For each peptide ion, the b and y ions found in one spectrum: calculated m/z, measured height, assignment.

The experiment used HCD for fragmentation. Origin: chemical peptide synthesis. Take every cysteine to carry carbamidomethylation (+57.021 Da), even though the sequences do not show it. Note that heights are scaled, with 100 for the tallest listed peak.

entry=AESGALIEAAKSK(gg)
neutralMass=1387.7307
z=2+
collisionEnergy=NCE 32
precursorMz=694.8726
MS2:
- 201.087,32 = b(2)
- 261.156,12 = y(1)
- 288.119,7 = b(3)
- 345.140,11 = b(4)
- 348.188,34 = y(2)
- 416.178,30 = b(5)
- 476.283,41 = y(3)
- 529.262,29 = b(6)
- 547.320,36 = y(4)
- 594.833,2 = y(11)++
- 618.357,50 = y(5)
- 642.346,8 = b(7)
- 747.400,100 = y(6)
- 771.388,2 = b(8)
- 860.484,86 = y(7)
- 973.568,45 = y(8)
- 1044.605,10 = y(9)
- 1101.626,9 = y(10)
- 1128.589,4 = b(12)
- 1188.658,16 = y(11)

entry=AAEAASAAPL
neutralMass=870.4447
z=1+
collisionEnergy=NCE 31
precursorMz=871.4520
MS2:
- 143.081,19 = b(2)
- 229.155,83 = y(2)
- 272.124,79 = b(3)
- 300.192,13 = y(3)
- 343.161,79 = b(4)
- 414.198,63 = b(5)
- 501.230,67 = b(6)
- 572.267,100 = b(7)
- 643.305,31 = b(8)

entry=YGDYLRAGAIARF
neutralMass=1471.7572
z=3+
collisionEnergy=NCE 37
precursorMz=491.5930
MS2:
- 166.086,55 = y(1)
- 221.092,8 = b(2)
- 322.187,2 = y(2)
- 336.119,15 = b(3)
- 393.224,5 = y(3)
- 431.256,5 = y(8)++
- 487.798,14 = y(9)++
- 506.309,4 = y(4)
- 569.330,67 = y(10)++
- 577.346,2 = y(5)
- 626.844,26 = y(11)++
- 634.367,11 = y(6)
- 655.354,100 = y(12)++
- 705.404,17 = y(7)

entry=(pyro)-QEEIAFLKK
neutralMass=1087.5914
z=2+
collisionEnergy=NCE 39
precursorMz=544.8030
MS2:
- 147.113,29 = y(1)
- 241.082,71 = b(2)
- 275.208,72 = y(2)
- 303.702,3 = y(5)++
- 360.244,3 = y(6)++
- 370.124,54 = b(3)
- 388.292,39 = y(3)
- 483.209,36 = b(4)
- 535.360,44 = y(4)
- 554.246,18 = b(5)
- 606.397,100 = y(5)
- 701.314,1 = b(6)
- 719.481,25 = y(6)
- 848.524,8 = y(7)

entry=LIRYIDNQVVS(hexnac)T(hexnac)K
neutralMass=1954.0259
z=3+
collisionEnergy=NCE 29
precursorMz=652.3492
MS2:
- 147.113,20 = y(1)
- 227.175,1 = b(2)
- 383.277,10 = b(3)
- 444.751,5 = b(7)++
- 508.780,37 = b(8)++
- 546.340,2 = b(4)
- 558.314,18 = b(9)++
- 607.848,6 = b(10)++
- 659.424,11 = b(5)
- 741.351,2 = y(3)
- 774.451,100 = b(6)
- 840.420,9 = y(4)
- 888.494,8 = b(7)
- 939.488,2 = y(5)
- 1016.552,27 = b(8)
- 1115.621,30 = b(9)
- 1214.689,45 = b(10)

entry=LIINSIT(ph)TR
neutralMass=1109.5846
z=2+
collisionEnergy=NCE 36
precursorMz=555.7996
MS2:
- 175.119,40 = y(1)
- 227.175,100 = b(2)
- 276.167,64 = y(2)
- 340.259,4 = b(3)
- 457.181,3 = y(3)
- 657.297,16 = y(5)
- 771.340,31 = y(6)
- 884.424,24 = y(7)
- 997.508,3 = y(8)

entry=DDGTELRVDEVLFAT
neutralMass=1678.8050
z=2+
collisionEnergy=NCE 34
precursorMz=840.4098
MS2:
- 120.066,16 = y(1)
- 191.103,18 = y(2)
- 231.061,9 = b(2)
- 288.083,3 = b(3)
- 338.171,5 = y(3)
- 389.130,5 = b(4)
- 451.255,2 = y(4)
- 501.230,3 = b(9)++
- 518.173,2 = b(5)
- 565.752,20 = b(10)++
- 615.286,7 = b(11)++
- 631.257,1 = b(6)
- 671.828,1 = b(12)++
- 787.358,9 = b(7)
- 886.427,8 = b(8)
- 1001.453,28 = b(9)
- 1049.563,1 = y(9)
- 1130.496,100 = b(10)
- 1162.647,2 = y(10)
- 1229.564,95 = b(11)
- 1342.649,81 = b(12)
- 1489.717,12 = b(13)

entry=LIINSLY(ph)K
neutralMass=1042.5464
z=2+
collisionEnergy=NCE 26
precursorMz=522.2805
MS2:
- 147.113,6 = y(1)
- 227.175,59 = b(2)
- 340.259,5 = b(3)
- 390.142,5 = y(2)
- 409.196,4 = y(6)++
- 503.227,5 = y(3)
- 590.259,17 = y(4)
- 704.302,28 = y(5)
- 817.386,100 = y(6)
- 930.470,6 = y(7)

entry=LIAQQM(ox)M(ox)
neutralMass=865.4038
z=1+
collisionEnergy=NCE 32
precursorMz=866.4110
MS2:
- 166.053,62 = y(1)
- 227.175,33 = b(2)
- 298.213,11 = b(3)
- 313.089,100 = y(2)
- 426.271,14 = b(4)
- 441.147,50 = y(3)
- 554.330,27 = b(5)
- 569.206,12 = y(4)
- 640.243,21 = y(5)

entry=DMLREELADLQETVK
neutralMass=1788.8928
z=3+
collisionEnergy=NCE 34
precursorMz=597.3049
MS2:
- 147.113,12 = y(1)
- 246.181,8 = y(2)
- 247.075,12 = b(2)
- 302.669,1 = y(5)++
- 347.229,15 = y(3)
- 359.211,4 = y(6)++
- 360.159,1 = b(3)
- 387.676,7 = b(6)++
- 444.218,3 = b(7)++
- 476.271,18 = y(4)
- 516.260,5 = b(4)
- 604.330,35 = y(5)
- 645.302,8 = b(5)
- 715.878,7 = y(12)++
- 717.414,32 = y(6)
- 772.420,29 = y(13)++
- 774.345,100 = b(6)
- 832.441,58 = y(7)
- 887.429,44 = b(7)
- 903.478,32 = y(8)
- 958.466,15 = b(8)
- 1016.562,3 = y(9)
- 1073.493,37 = b(9)
- 1186.577,3 = b(10)

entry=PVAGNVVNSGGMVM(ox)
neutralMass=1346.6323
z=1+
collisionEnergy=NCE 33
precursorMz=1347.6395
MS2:
- 166.053,14 = y(1)
- 197.128,22 = b(2)
- 265.122,23 = y(2)
- 268.166,19 = b(3)
- 325.187,17 = b(4)
- 396.162,10 = y(3)
- 439.230,45 = b(5)
- 538.298,100 = b(6)
- 597.237,8 = y(6)
- 637.367,26 = b(7)
- 751.410,7 = b(8)
- 838.442,8 = b(9)